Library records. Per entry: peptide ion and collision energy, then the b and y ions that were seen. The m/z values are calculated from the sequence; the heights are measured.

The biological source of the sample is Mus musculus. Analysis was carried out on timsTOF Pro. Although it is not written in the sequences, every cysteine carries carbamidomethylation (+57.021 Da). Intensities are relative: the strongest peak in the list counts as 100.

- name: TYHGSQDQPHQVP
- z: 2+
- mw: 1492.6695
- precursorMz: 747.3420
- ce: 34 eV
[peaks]
(402.177,100%) "b3"
(459.199,45%) "b4"
(480.257,92%) "y4"
(546.231,82%) "b5"
(577.309,53%) "y5"
(674.289,88%) "b6"
(705.368,88%) "y6"
(789.316,43%) "b7"
(820.395,33%) "y7"
(917.375,71%) "b8"
(948.453,47%) "y8"
(1014.428,97%) "b9"
(1035.485,28%) "y9"
(1092.507,54%) "y10"
//

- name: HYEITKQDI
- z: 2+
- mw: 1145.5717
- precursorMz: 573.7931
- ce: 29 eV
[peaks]
(301.130,37%) "b2"
(375.187,63%) "y3"
(430.172,34%) "b3"
(503.282,54%) "y4"
(543.256,100%) "b4"
(604.330,33%) "y5"
(644.304,85%) "b5"
(717.414,53%) "y6"
(772.399,54%) "b6"
(846.457,63%) "y7"
(900.457,30%) "b7"
(1009.520,33%) "y8"
(1015.484,23%) "b8"
//

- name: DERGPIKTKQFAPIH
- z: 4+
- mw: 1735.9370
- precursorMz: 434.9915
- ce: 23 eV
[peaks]
(366.214,91%) "y3"
(401.178,23%) "b3"
(420.740,37%) "y7++"
(437.251,100%) "y4"
(458.199,53%) "b4"
(471.264,56%) "y8++"
(513.291,82%) "b9++"
(535.311,44%) "y9++"
(577.320,66%) "b10++"
(584.319,45%) "y5"
(668.336,41%) "b6"
(686.373,40%) "b12++"
(712.378,39%) "y6"
(796.431,33%) "b7"
(811.462,22%) "y14++"
(840.473,43%) "y7"
(897.479,34%) "b8"
(941.520,22%) "y8"
//

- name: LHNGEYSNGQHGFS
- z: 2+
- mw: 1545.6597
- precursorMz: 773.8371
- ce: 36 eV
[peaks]
(310.140,39%) "y3"
(365.193,80%) "b3"
(422.215,28%) "b4"
(447.199,86%) "y4"
(551.257,100%) "b5"
(575.257,36%) "y5"
(632.279,41%) "y6"
(714.321,56%) "b6"
(746.322,50%) "y7"
(801.353,25%) "b7"
(833.354,41%) "y8"
(915.396,56%) "b8"
(972.417,17%) "b9"
(996.417,45%) "y9"
(1100.476,33%) "b10"
//

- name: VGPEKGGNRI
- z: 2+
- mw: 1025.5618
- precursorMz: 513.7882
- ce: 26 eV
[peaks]
(383.193,51%) "b4"
(402.246,11%) "y3"
(459.267,58%) "y4"
(511.287,30%) "b5"
(516.289,100%) "y5"
(568.309,19%) "b6"
(644.384,70%) "y6"
(739.373,21%) "b8"
(773.426,53%) "y7"
(870.479,73%) "y8"
(927.501,20%) "y9"
//

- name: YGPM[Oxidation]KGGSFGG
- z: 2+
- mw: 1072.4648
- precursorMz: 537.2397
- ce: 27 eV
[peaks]
(424.183,83%) "y5"
(465.180,37%) "b4"
(481.204,63%) "y6"
(593.275,52%) "b5"
(609.299,42%) "y7"
(650.297,27%) "b6"
(756.334,59%) "y8"
(794.350,64%) "b8"
(853.387,100%) "y9"
(910.409,42%) "y10"
(941.419,62%) "b9"
//

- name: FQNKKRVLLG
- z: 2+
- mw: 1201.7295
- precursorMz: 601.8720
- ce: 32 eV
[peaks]
(390.177,69%) "b3"
(401.276,59%) "y4"
(518.272,43%) "b4"
(557.377,100%) "y5"
(646.367,25%) "b5"
(685.472,51%) "y6"
(802.468,13%) "b6"
(813.567,52%) "y7"
(927.610,44%) "y8"
(1014.621,25%) "b8"
//

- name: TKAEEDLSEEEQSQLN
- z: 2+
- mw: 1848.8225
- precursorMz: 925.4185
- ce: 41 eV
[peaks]
(301.187,63%) "b3"
(374.203,88%) "y3"
(461.235,100%) "y4"
(559.272,100%) "b5"
(674.299,67%) "b6"
(718.337,78%) "y6"
(787.383,38%) "b7"
(847.379,43%) "y7"
(874.415,47%) "b8"
(1003.458,51%) "b9"
(1063.454,28%) "y9"
//

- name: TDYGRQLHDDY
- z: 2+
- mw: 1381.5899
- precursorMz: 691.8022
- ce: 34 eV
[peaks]
(380.145,52%) "b3"
(549.194,93%) "y4"
(593.268,83%) "b5"
(662.278,62%) "y5"
(721.326,64%) "b6"
(790.337,11%) "y6"
(834.410,100%) "b7"
(946.438,64%) "y7"
(971.469,20%) "b8"
//

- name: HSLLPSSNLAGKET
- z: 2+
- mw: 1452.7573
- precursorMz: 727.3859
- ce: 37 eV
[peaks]
(338.182,65%) "b3"
(377.203,35%) "y3"
(434.225,32%) "y4"
(451.266,100%) "b4"
(505.262,60%) "y5"
(548.319,27%) "b5"
(618.346,44%) "y6"
(732.389,43%) "y7"
(819.421,18%) "y8"
(836.426,37%) "b8"
(906.453,14%) "y9"
(949.510,17%) "b9"
(1003.505,46%) "y10"
(1020.547,41%) "b10"
(1077.569,16%) "b11"
//

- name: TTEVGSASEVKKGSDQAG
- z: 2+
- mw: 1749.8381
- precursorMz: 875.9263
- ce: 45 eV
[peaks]
(332.145,77%) "b3"
(431.214,100%) "b4"
(477.194,62%) "y5"
(575.267,88%) "b6"
(646.304,71%) "b7"
(790.405,58%) "y8"
(889.474,89%) "y9"
(961.447,88%) "b10"
//

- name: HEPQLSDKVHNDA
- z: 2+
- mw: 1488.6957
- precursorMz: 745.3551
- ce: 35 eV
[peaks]
(456.184,71%) "y4"
(492.220,100%) "b4"
(555.252,89%) "y5"
(605.304,64%) "b5"
(683.347,75%) "y6"
(692.336,45%) "b6"
(798.374,69%) "y7"
(807.363,48%) "b7"
(885.406,53%) "y8"
(935.458,55%) "b8"
(998.490,42%) "y9"
(1034.526,73%) "b9"
//

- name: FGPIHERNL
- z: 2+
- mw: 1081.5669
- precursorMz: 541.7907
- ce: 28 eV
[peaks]
(402.246,100%) "y3"
(531.289,27%) "y4"
(552.293,70%) "b5"
(668.347,45%) "y5"
(681.336,30%) "b6"
(781.432,50%) "y6"
(837.437,65%) "b7"
(878.484,51%) "y7"
(935.506,58%) "y8"
(951.480,9%) "b8"
//

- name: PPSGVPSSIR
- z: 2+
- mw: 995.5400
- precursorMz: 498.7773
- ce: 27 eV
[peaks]
(339.166,24%) "b4"
(438.235,27%) "b5"
(559.320,100%) "y5"
(658.388,5%) "y6"
(709.352,34%) "b8"
(715.410,24%) "y7"
(802.442,53%) "y8"
(822.436,5%) "b9"
(899.495,47%) "y9"
//